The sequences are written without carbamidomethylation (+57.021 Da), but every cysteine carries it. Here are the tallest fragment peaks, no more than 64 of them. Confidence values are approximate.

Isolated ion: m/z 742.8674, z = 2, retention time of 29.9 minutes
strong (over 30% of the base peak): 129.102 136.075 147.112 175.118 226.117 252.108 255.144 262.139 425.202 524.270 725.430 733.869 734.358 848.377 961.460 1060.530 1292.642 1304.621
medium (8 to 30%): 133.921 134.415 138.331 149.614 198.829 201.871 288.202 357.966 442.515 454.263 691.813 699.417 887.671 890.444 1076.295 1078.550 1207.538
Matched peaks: 147.11 [y1]; 262.14 [y2]; 425.20 [y3]; 524.27 [y4]; 848.38 [b7]; 961.46 [b8]; 1060.53 [b9]; 129.10 [y1-H2O]; 226.12 [b2-NH3]; 733.87 [parent-H2O++]; 734.36 [parent-NH3++]; 136.08 [Imm-Y]
Putative peptide: KNTM[Oxidation]IEDIVYDK
Estimated confidence: very likely
Elemental formula: C64H105N15O23S
Precursor error: -1.7 ppm
Backbone bonds with an ion: 5 of 11
Taxon: Flavobacterium johnsoniae
Residues the ladder does not order: K1-D7

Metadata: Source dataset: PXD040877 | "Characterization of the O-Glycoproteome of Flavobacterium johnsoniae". Sample source (organism): Flavobacterium johnsoniae UW101. The sample: strain: UW101; extract: SDS-PAGE gel bands, trypsin digest. Digested with trypsin. The mass spectrometer was Orbitrap Fusion Lumos.